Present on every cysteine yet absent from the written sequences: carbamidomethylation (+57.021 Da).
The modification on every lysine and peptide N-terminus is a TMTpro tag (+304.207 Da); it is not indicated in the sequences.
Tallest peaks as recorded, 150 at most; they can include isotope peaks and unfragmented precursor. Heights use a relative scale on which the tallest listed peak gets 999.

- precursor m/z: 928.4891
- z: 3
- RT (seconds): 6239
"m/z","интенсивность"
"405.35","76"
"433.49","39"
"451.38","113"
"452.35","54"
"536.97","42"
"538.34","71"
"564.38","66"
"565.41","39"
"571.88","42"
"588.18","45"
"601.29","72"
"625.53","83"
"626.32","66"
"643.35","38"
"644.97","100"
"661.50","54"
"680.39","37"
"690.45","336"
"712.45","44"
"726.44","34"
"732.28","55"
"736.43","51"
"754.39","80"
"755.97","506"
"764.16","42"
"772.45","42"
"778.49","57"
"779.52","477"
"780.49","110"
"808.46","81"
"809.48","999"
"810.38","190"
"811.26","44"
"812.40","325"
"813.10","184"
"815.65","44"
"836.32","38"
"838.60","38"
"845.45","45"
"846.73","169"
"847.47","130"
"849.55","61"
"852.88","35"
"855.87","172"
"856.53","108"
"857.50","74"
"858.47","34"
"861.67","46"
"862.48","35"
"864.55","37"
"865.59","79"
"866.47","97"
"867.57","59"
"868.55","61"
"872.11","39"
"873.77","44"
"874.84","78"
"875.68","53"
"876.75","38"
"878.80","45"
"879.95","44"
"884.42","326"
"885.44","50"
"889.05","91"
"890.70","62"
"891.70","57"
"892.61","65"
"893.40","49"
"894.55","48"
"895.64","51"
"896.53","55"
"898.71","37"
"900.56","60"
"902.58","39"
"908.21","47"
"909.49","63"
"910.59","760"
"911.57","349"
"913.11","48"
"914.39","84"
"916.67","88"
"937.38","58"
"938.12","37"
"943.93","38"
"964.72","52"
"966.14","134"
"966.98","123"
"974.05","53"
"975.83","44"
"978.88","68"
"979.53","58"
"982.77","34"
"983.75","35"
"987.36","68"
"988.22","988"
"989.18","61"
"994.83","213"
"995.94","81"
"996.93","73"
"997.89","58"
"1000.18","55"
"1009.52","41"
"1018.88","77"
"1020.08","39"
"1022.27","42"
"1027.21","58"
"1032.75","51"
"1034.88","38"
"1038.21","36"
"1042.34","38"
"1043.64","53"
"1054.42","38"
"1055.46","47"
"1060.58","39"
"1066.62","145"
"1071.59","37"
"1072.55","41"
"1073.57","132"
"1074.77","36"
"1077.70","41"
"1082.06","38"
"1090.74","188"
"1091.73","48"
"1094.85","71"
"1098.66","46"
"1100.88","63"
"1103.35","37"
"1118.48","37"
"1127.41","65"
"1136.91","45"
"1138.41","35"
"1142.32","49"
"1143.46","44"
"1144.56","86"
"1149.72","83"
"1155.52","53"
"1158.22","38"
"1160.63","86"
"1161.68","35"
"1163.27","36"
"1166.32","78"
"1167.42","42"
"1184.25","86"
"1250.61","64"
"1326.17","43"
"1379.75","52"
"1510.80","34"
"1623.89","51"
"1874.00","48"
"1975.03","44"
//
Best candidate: FIDVPTLCEMLSYTPSSSK
ID confidence: high
PTMs: only the fixed ones | Calculated mass: 2782.4418 Da | Share of listed intensity explained: 46% | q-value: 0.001 | Protein: Mannose-6-phosphate isomerase (MPI, P34949) | Measured neutral mass: 2782.445 Da
Fragment annotation: y1 (451.38) | y2 (538.34) | y3 (625.53) | b3 (680.39) | b9++ (690.45) | y4 (712.45) | b10++ (755.97) | b4 (779.52) | b4 isotope (780.49) | y5 (809.48) | y5 isotope (810.38) | b11++ (812.40) | y12++ (847.47) | b12++ (855.87) | y6 (910.59) | y6 isotope (911.57) | b14++ (988.22) | y7 (1073.57) | y7 isotope (1074.77) | b7 (1090.74) | b7 isotope (1091.73) | y8 (1160.63) | y8 isotope (1161.68) | b9 (1379.75) | b10 (1510.80) | b11 (1623.89) | b13 (1874.00) | b14 (1975.03)

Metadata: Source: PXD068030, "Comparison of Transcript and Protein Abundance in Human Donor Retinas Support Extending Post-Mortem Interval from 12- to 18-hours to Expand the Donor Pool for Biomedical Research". Sample species: Homo sapiens. Recorded for this sample: material: retina (macular punch inferior to fovea); mixed in multiplex: post-mortem interval 12 h and 18 h, 7 donors; fraction: high pH fraction 40% acetonitrile. Cleaved with trypsin. How were the spectra acquired? On Orbitrap Eclipse, using CID. MS2 resolution: low (0.5 m/z tolerance).